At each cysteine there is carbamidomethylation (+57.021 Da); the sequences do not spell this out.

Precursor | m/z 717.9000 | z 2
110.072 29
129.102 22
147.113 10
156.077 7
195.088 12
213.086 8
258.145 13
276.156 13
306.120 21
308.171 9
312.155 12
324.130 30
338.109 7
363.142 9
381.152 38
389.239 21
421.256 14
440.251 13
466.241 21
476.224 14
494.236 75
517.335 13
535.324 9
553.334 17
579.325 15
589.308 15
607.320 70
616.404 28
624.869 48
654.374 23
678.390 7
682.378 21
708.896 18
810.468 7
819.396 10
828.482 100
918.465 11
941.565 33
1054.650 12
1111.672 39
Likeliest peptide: ADHGLIPDVKLEK
Probability: 0.99
Formula: C64H107N17O20; Intensity explained: 94%; Bond coverage: 11 of 12; Source protein: Bifunctional peptidase and arginyl-hydroxylase JMJD5 (KDM8, Q8N371); Residues: 170-182; Organism: Homo sapiens; Precursor neutral mass: 1433.785 Da; Residues whose order the peaks leave open: P7-D8
Labelled peaks: 110.072: Imm-H, 129.102: y1-H2O, 147.113: y1, 195.088: internal HG, 213.086: internal PD, 258.145: y2-H2O, 276.156: y2, 306.120: b3-H2O, 308.171: internal HGL, 312.155: internal PDV, 324.130: b3, 363.142: b4-H2O, 381.152: b4, 389.239: y3, 421.256: internal HGLI, 440.251: internal PDVK, 466.241: a5, 476.224: b5-H2O, 494.236: b5, 517.335: y4, 553.334: internal PDVKL, 579.325: a6, 589.308: b6-H2O, 607.320: b6, 616.404: y5, 624.869: y11^2, 682.378: y12^2, 708.896: precursor-H2O^2, 810.468: y7-H2O, 819.396: b8, 828.482: y7, 918.465: b9, 941.565: y8, 1054.650: y9, 1111.672: y10

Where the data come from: The sample material stems from Homo sapiens. Enzymatic digestion was performed using trypsin. The method of fragmentation was HCD.